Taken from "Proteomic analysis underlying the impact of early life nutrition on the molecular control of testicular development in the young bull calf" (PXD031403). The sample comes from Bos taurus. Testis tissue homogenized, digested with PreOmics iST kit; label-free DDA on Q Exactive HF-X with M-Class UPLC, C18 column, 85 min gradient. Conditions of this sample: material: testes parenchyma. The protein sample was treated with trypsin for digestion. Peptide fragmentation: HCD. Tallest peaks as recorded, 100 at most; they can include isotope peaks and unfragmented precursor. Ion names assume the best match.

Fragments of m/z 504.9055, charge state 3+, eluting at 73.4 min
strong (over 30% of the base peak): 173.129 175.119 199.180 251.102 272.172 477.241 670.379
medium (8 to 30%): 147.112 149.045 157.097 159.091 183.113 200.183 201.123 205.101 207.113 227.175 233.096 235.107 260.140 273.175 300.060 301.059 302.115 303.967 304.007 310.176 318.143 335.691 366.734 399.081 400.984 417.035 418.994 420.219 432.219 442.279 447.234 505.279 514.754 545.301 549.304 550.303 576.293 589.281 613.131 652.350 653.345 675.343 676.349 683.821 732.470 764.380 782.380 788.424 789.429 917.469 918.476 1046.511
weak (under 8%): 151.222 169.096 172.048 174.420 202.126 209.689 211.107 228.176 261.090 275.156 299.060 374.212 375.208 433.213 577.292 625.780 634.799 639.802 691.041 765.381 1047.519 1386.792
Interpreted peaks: y1+ (147.11); a2+ (207.11); b2+ (235.11); y2+ (310.18); b3-H2O+ (318.14); y3+ (447.23); y8-H2O++ (514.75); y9++ (589.28); y10++ (639.80); y5+ (675.34); y5+ 13C (676.35); y6+ (788.42); y6+ 13C (789.43); y7+ (917.47); y7+ 13C (918.48); y8+ (1046.51); y8+ 13C (1047.52)
ID: FSTMEELVEHYK
ID confidence: 99%
Chemical formula: C68H101N15O22S; Calculated mass: 1511.6966 Da; Mass error: -1.3 ppm; Explained intensity: 18%; Bonds covered: 9 of 11; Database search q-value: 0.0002; From protein: Cytoplasmic protein (NCK1, Q1LZB2); Protein positions: 346-357; Observed mass: 1511.695 Da